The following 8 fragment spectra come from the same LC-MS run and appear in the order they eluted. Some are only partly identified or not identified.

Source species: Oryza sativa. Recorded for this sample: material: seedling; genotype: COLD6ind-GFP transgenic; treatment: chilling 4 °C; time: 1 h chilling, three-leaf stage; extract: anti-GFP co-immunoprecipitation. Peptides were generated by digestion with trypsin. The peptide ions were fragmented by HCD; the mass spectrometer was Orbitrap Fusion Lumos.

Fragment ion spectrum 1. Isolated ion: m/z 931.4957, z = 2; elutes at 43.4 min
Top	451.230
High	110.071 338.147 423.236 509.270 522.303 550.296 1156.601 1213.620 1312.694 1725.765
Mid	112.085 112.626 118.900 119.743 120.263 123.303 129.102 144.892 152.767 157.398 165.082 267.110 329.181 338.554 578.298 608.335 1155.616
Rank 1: IAEHVVGTGSFGVVYQAK (90%)
Theoretical neutral mass: 1860.9734 Da | Error: +1.9 ppm | Species: Oryza sativa
Assigned peaks:
y4: 509.270
y5: 608.335
y11: 1156.601
y12: 1213.620
y13: 1312.694
b4: 451.230
b5: 550.296
b12++: 578.298
y1-H2O: 129.102
y3-NH3: 329.181
a4: 423.236
a5: 522.303
internal EH: 267.110
internal AEH: 338.147
immonium H: 110.071

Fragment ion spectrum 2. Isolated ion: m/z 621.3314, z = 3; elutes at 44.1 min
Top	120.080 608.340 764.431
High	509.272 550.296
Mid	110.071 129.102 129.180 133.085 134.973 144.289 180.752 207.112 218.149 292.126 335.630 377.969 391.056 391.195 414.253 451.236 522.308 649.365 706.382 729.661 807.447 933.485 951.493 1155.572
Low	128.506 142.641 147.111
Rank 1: IAEHVVGTGSFGVVYQAK (99%)
Theoretical neutral mass: 1860.9734 Da | Error: -0.6 ppm | Species: Oryza sativa
Assigned peaks:
y1: 147.111
y2: 218.149
y4: 509.272
y5: 608.340
y7: 764.431
b4: 451.236
b5: 550.296
b6: 649.365
b7: 706.382
b8: 807.447
b10: 951.493
b12: 1155.572
y1-H2O: 129.102
b10-H2O: 933.485
internal YQ: 292.126
internal VYQ: 391.195
immonium H: 110.071
immonium F: 120.080

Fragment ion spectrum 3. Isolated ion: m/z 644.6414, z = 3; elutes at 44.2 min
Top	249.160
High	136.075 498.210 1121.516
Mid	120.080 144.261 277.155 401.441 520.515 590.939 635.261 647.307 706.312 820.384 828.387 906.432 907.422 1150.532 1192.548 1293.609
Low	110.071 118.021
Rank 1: YLTGGFTANTSLAHYC(+57.02)R (99%)
Theoretical neutral mass: 1930.8996 Da | Error: +1.4 ppm
Assigned peaks:
y3: 498.210
y4: 635.261
y5: 706.312
y7: 906.432
y9: 1121.516
y10: 1192.548
y11: 1293.609
y11++: 647.307
y15++: 828.387
b2: 277.155
b9-H2O: 907.422
a2: 249.160
immonium H: 110.071
immonium F: 120.080
immonium Y: 136.075

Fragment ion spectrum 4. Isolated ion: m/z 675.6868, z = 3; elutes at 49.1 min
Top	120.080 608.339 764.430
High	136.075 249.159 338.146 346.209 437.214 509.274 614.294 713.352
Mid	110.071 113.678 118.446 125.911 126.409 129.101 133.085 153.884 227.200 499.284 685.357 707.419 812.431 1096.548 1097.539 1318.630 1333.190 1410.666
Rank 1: YIAEHVVGTGSFGVVYQAK (90%)
Theoretical neutral mass: 2024.0367 Da | Error: +0.9 ppm | Species: Oryza sativa
Assigned peaks:
y3: 346.209
y4: 509.274
y5: 608.339
y6: 707.419
y7: 764.430
b5: 614.294
b6: 713.352
b7: 812.431
b13: 1318.630
y1-H2O: 129.101
b11-H2O: 1096.548
a2: 249.159
internal AEH: 338.146
internal AEHV: 437.214
immonium H: 110.071
immonium F: 120.080
immonium Y: 136.075

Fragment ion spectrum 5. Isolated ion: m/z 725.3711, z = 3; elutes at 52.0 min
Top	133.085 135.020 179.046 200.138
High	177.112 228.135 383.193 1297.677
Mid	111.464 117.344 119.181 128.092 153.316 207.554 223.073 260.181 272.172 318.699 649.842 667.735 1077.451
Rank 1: unassigned

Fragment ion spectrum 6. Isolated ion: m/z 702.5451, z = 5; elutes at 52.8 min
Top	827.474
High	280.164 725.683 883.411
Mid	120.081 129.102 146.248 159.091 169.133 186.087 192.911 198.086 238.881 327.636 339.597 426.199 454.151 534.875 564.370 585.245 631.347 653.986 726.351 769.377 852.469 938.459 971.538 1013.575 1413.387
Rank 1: KFVADGVFFAELN(+0.98)EM(+15.99)LTRELAEDGYSGVEVR (30%)
Assigned peaks:
y5++: 280.164
immonium F: 120.081

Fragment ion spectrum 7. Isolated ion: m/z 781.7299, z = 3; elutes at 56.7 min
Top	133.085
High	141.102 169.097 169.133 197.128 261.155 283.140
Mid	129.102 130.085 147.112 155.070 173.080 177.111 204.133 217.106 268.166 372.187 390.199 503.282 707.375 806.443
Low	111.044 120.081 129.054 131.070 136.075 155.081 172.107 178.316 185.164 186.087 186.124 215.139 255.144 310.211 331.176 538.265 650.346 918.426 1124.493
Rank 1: KSSYPGQITGNMIC(+57.02)VGFLEGGK (90%)
Theoretical neutral mass: 2342.1399 Da | Error: +11.9 ppm | Species: Sus scrofa
Assigned peaks:
y1: 147.112
y2: 204.133
y3: 261.155
y4: 390.199
y5: 503.282
y6: 650.346
y7: 707.375
y8: 806.443
y1-H2O: 129.102
y1-NH3: 130.085
y2-H2O: 186.124
y4-H2O: 372.187
internal PGQ: 283.140
immonium F: 120.081
immonium Y: 136.075

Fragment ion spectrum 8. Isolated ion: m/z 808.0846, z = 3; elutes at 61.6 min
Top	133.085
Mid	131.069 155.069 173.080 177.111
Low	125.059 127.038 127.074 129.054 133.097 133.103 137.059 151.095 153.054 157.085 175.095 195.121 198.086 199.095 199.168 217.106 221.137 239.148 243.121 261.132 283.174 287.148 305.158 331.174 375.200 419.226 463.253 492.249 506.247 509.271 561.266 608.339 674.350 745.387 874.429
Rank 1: QS(-18.01)VTYIAEHVVGTGSFGVVYQAK (15%) / QSVTYIAE(-18.01)HVVGTGSFGVVYQAK (15%)
Assigned peaks, taking the likeliest candidate:
y4: 509.271
y5: 608.339
b2: 198.086
b5: 561.266
b6: 674.350
b7: 745.387
b8: 874.429
b9++: 506.247
y4-NH3: 492.249